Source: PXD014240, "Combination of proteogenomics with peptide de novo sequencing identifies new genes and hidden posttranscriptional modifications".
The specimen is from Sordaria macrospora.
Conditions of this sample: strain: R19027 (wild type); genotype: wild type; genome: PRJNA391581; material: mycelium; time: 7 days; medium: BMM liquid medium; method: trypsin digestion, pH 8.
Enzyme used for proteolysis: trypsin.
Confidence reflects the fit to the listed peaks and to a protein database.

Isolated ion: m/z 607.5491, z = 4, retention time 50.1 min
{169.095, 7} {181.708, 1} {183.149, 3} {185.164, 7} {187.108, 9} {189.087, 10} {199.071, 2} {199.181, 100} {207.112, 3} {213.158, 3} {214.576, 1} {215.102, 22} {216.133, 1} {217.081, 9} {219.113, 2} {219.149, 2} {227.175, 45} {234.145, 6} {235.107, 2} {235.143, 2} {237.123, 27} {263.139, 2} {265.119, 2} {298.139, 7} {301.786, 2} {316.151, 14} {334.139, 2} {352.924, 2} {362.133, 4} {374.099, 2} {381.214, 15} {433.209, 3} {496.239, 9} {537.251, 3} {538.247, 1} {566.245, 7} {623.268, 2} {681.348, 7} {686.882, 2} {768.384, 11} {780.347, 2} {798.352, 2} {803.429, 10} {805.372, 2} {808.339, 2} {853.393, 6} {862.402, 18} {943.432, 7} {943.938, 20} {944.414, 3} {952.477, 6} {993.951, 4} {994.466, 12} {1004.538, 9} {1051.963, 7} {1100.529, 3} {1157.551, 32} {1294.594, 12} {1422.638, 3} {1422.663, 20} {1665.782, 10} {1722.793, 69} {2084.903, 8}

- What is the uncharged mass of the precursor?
  Result 2426.167 Da; calc: (m/z − 1.00728) × 4.

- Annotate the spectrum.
  234.145 -> y2 | 381.214 -> y3 | 496.239 -> y4 | 681.348 -> y6 | 768.384 -> y7 | 1100.529 -> y11 | 1157.551 -> y12 | 1294.594 -> y13 | 1422.663 -> y15 | 1665.782 -> y17 | 1722.793 -> y18 | 943.432 -> y19++ | 993.951 -> y20++ | 227.175 -> b2 | 216.133 -> y2-H2O | 853.393 -> y18-NH3++ | 2084.903 -> y21-NH3 | 199.181 -> a2 | 185.164 -> int. IV-CO | 187.108 -> int. VD-CO | 189.087 -> int. DT-CO | 199.071 -> int. DT-H2O | 207.112 -> int. FS-CO | 213.158 -> int. IV | 215.102 -> int. VD | 217.081 -> int. DT | 219.113 -> int. AF | 235.107 -> int. FS | 237.123 -> int. TY-CO | 265.119 -> int. TY | 298.139 -> int. VDT-H2O | 316.151 -> int. VDT

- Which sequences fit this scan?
  IIVDTYGGWGAHGGGAFSGKDFSK, confident

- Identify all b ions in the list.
  b2.

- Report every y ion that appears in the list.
  y2, y3, y4, y6, y7, y11, y12, y13, y15, y17, y18, y19 and y20.